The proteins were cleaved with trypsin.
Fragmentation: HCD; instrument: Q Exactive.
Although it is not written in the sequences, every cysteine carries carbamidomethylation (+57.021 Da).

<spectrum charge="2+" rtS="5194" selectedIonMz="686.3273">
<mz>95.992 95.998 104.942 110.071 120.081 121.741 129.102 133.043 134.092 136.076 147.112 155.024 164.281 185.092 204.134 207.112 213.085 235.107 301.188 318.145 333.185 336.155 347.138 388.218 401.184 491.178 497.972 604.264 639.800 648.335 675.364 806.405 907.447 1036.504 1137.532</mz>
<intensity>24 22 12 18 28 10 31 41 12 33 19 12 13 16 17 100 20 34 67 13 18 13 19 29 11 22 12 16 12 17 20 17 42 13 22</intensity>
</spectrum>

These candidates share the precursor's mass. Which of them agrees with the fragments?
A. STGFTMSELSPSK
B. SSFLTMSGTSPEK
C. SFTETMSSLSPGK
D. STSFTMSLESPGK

C fits best. Matched ions (b and y): 1 for A, 1 for B, 11 for C and 4 for D.

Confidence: confident, 99%
Fragment matches: 120.081 [imm. F]; 129.102 [y1-H2O]; 147.112 [y1]; 185.092 [SP internal]; 204.134 [y2]; 207.112 [a2]; 235.107 [b2]; 301.188 [y3]; 318.145 [b3-H2O]; 336.155 [b3]; 388.218 [y4]; 675.364 [y7]; 806.405 [y8]; 907.447 [y9]; 1036.504 [y10]; 1137.532 [y11]